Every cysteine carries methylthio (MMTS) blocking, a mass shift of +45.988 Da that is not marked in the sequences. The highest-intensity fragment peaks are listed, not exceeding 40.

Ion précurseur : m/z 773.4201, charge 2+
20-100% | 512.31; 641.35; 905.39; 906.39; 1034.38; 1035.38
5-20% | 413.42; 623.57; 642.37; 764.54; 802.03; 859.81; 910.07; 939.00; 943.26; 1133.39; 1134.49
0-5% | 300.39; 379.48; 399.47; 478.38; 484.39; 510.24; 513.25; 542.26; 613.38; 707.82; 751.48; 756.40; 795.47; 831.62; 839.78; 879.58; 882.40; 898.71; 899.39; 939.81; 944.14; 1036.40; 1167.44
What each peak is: 413.42 -> b4, 478.38 -> y4, 484.39 -> a5, 512.31 -> b5, 513.25 -> b5 iso1, 613.38 -> a6, 641.35 -> b6, 642.37 -> b6 iso1, 751.48 -> y7, 764.54 -> precursor-H2O^2+, 795.47 -> b8, 882.40 -> b9, 905.39 -> y9, 906.39 -> y9 iso1, 1034.38 -> y10, 1035.38 -> y10 iso1, 1133.39 -> y11, 1134.49 -> y11 iso1, 1167.44 -> b12
Call: ADILVEPGSSVVFGR
Certainty: 0.99
Could also be: nothing close
Calculated monoisotopic mass: 1544.8199 Da
Precursor error: +3.7 ppm
Explained intensity: 77%
Backbone bonds with an ion: 7 of 14
From protein: Persulfide dioxygenase ETHE1, mitochondrial (BEMITA_LOCUS11533, A0A9P0AK92)
Position in protein: 128-142
Observed mass: 1544.826 Da

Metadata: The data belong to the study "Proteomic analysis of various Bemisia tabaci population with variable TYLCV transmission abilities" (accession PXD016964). The sample material stems from Bemisia tabaci. Sample conditions: material: whole adult insects; medium: cotton seedlings. The proteins were cleaved with trypsin. Instrument for these spectra: LTQ Orbitrap Velos. Fragment tolerance: 0.5 m/z.